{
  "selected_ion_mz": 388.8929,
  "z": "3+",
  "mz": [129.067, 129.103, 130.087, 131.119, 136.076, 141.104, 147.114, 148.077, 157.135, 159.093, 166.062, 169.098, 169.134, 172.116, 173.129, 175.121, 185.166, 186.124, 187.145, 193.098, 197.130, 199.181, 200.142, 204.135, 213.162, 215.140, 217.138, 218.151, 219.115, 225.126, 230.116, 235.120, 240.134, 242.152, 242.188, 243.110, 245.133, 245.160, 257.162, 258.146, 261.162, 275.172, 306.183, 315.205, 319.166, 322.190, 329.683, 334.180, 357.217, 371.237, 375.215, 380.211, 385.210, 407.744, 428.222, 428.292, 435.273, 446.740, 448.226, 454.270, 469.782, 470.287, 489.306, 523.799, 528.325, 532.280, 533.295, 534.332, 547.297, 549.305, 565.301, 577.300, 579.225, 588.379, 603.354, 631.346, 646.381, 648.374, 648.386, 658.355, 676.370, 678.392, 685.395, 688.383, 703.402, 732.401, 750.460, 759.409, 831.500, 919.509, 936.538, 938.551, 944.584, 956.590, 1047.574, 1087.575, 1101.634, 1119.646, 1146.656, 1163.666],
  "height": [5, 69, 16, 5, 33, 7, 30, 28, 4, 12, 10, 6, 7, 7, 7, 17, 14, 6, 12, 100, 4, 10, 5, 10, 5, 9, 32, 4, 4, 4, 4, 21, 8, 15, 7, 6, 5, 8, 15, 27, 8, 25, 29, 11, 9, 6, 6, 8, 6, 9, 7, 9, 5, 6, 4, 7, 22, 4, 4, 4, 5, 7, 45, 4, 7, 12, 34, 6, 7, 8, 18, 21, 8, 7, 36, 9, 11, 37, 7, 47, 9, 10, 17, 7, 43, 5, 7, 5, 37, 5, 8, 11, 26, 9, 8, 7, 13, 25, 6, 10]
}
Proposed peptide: [+57.0215]-YLKDVTLQK
Confidence: 80%
Precursor neutral mass: 1163.657 Da
Annotation:
mz,ion
147.11,y1
275.17,y2
489.31,y4
245.16,y4++
588.38,y5
703.40,y6
831.50,y7
944.58,y8
334.18,b2
577.30,b4
676.37,b5
129.10,y1-H2O
130.09,y1-NH3
257.16,y2-H2O
258.15,y2-NH3
685.40,y6-H2O
407.74,y7-NH3++
658.36,b5-H2O
329.68,b5-H2O++
759.41,b6-H2O
380.21,b6-H2O++
193.10,a1
306.18,a2
549.31,a4
648.37,a5
357.22,int. LKD
136.08,imm. Y

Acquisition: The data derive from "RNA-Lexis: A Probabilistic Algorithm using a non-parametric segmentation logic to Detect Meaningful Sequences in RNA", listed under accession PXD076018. In terms of species, the sample is from Homo sapiens. Protease for the digest: trypsin. Run on Orbitrap Exploris 480. Peaks come from MaxQuant's processed lists, in which most multiply charged fragments are given as 1+.